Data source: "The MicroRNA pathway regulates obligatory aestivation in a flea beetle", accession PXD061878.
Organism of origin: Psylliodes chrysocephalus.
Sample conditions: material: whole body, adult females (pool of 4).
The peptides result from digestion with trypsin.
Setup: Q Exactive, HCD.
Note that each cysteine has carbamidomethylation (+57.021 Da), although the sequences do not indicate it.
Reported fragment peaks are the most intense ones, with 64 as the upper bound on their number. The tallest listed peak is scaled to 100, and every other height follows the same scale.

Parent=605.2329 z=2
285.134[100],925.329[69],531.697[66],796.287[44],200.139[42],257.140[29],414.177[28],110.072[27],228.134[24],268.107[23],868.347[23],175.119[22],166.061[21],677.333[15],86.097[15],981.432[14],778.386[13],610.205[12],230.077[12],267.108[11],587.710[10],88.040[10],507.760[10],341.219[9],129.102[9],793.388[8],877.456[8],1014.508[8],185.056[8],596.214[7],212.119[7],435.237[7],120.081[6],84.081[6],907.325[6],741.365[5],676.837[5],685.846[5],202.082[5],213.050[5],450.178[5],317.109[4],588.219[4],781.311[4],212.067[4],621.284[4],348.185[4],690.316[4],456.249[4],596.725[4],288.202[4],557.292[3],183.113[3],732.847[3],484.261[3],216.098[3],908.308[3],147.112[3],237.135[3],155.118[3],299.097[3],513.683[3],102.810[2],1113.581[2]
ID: FHEWCCDR
Conf.: 99%
Modified residues: only the fixed ones
Theoretical neutral mass: 1208.4491 Da
Error: +1.7 ppm
Cleavages seen: 6 of 7
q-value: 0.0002
Measured neutral mass: 1208.451 Da
Stretches of unproven order: C6-D7
Matched peaks: y1 (175.119), y3 (450.178), y4 (610.205), y5 (796.287), y6 (925.329), y7^2 (531.697), b2 (285.134), b3 (414.177), y6-H2O (907.325), y6-NH3 (908.308), a2 (257.140), parent-NH3^2 (596.725), HE internal (267.108), imm D (88.040), imm H (110.072), imm F (120.081)
Probable co-eluting peptide: DNSQQEVHVTNQPYR [z=3] - b2 (230.077), b3 (317.109), y3 (435.237), y5 (677.333), y6 (778.386), y7 (877.456), y8 (1014.508), y9 (1113.581)